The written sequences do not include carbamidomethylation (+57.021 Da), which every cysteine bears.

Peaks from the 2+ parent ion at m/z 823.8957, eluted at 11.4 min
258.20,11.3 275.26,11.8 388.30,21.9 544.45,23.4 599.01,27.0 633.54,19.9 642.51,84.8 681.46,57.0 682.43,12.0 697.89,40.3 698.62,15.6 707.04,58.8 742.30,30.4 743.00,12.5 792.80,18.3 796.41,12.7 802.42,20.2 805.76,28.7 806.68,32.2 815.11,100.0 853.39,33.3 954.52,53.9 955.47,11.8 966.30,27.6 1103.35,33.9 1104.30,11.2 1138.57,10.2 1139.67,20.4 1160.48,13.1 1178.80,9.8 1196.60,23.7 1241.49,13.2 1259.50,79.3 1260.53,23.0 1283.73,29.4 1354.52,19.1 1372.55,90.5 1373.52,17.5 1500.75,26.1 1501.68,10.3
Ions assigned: y(2) +QK at 275.26 | y(3) +I at 388.30 | y(5) +GV at 544.45 | y(6) +H at 681.46 | y(7) +D at 796.41 | y(8) +G at 853.39 | y(9) +T at 954.52 | y(11) +GQ at 1139.67 | y(12) +G at 1196.60 | y(12)(2+) at 599.01 | y(13) +S at 1283.73 | y(13)(2+) at 642.51 | y(14)(2+) +E at 707.04 | y(15)(2+) +A at 742.30 | b(10) at 966.30 | b(11) +H at 1103.35 | b(12) +G at 1160.48 | b(13) +V at 1259.50 | b(14) +I at 1372.55 | b(15) +Q at 1500.75 | y(2)-NH3 at 258.20 | y(13)-H2O(2+) at 633.54 | y(14)-H2O(2+) at 697.89 | b(13)-H2O at 1241.49 | b(14)-H2O at 1354.52 | precursor-H2O(2+) at 815.11 | y(6) 13C at 682.43 | y(9) 13C at 955.47 | b(11) 13C at 1104.30 | b(13) 13C at 1260.53 | b(14) 13C at 1373.52 | b(15) 13C at 1501.68
Best hit: YAESGGQTGDHGVIQK, confident
Calculated monoisotopic mass: 1645.7696 Da
Precursor mass error: +4.4 ppm
Explained intensity: 88%
Backbone bonds with an ion: 14 of 15
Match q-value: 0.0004
From protein: Alanine--tRNA ligase (alaS, A0ABY6HCI4)
Taxon: Acetobacterium wieringae
Measured neutral mass: 1645.777 Da
Specificity: one end was not made by the enzyme

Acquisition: Species in the dataset: Acetobacterium wieringae and Anaerotignum neopropionicum DSM 3847. Sample details: strain: Acetobacterium wieringae strain JM + Anaerotignum neopropionicum DSM 3847; material: cell pellet; treatment: carbon monoxide with 20 mM acetate; medium: basal medium with 1 mM formate, 0.1 g/L yeast extract, 20 mM acetate, CO/N2/CO2 (50:30:20) headspace; time: day 4; extract: SDS lysate, in-gel trypsin digest; fraction: gel slice 1. Protein digestion was performed with trypsin. Recorded with CID fragmentation (instrument: LTQ Orbitrap). The fragment scans are low resolution (about ±0.5 m/z).